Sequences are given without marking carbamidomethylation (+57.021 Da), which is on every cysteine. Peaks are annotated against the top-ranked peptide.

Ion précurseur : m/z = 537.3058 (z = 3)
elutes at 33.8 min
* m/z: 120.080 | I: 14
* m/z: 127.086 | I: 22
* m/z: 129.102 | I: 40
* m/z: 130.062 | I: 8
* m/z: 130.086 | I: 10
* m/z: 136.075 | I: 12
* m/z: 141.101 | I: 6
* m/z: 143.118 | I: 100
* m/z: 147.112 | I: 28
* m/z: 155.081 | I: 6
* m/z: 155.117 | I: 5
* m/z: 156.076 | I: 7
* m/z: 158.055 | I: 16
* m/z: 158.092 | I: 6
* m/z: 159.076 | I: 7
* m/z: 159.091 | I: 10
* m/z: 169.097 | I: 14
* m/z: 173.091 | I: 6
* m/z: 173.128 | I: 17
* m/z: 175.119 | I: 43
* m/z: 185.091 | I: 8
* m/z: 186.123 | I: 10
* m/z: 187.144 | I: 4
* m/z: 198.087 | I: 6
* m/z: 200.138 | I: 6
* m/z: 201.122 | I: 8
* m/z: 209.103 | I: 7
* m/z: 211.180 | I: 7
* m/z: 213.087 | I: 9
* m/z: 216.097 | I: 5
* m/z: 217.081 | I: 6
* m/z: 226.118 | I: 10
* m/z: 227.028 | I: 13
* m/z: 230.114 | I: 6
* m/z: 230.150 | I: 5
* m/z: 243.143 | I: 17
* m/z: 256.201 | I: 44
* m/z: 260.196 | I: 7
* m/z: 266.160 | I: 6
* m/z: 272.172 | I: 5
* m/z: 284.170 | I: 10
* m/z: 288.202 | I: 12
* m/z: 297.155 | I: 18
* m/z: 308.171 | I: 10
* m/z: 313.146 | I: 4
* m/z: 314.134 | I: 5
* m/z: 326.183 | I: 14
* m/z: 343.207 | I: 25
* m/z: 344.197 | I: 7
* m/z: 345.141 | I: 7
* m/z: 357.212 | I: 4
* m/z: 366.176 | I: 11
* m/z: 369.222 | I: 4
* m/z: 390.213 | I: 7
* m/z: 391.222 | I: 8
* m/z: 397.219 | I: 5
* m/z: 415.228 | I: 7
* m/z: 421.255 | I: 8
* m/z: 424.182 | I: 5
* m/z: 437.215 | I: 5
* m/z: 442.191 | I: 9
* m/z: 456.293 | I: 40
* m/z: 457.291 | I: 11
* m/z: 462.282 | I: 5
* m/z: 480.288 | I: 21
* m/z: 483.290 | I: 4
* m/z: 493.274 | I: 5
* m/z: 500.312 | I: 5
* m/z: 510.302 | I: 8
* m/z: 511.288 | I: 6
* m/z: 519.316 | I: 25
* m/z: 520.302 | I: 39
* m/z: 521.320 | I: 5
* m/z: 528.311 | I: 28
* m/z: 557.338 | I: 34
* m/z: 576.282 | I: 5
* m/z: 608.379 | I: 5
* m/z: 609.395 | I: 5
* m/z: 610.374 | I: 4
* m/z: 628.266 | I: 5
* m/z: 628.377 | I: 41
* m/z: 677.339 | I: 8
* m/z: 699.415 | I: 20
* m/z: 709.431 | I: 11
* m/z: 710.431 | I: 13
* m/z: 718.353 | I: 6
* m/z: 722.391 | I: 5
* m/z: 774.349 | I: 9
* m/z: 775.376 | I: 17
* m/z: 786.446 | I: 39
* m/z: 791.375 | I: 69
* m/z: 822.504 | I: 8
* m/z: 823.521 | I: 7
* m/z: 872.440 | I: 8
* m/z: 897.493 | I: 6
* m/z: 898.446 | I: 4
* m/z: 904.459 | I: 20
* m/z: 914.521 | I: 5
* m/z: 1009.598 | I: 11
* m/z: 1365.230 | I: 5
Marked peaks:
175.119 → y1 +R
343.207 → y3 +PA
456.293 → y4 +L
557.338 → y5 +T
628.377 → y6 +A
699.415 → y7 +A
786.446 → y8 +S
914.521 → y9 +Q
493.274 → y10(2+) +A
243.143 → b2 +AK(+43.01)
344.197 → b3 +T
415.228 → b4 +A
528.311 → b5 +L
158.092 → y1-NH3
610.374 → y6-H2O
897.493 → y9-NH3
226.118 → b2-NH3
326.183 → b3-H2O
397.219 → b4-H2O
510.302 → b5-H2O
511.288 → b5-NH3
230.114 → int SAA
297.155 → int PAQ
357.212 → int AATL
Best candidate: AK(+43.01)TALPAQSAATLPAR (0.45); else (+43.01)-AKTALPAQSAATLPAR (0.40)
Positional isomers that this scan does not fully resolve.
From protein: Spectrin beta chain, non-erythrocytic 1 (SPTBN1, Q01082)
Location: 2176-2191
Species: Homo sapiens
Precursor neutral mass: 1608.896 Da

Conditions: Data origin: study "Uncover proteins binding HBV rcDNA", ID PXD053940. organism=Homo sapiens. Recorded for this sample: strain: HepG2-NTCP-K7; material: cell extract; time: 5 min; extract: streptavidin bead pull-down, urea elution. Proteins were proteolysed with trypsin. Fragmentation was carried out by HCD, with Orbitrap Exploris 480 as the instrument.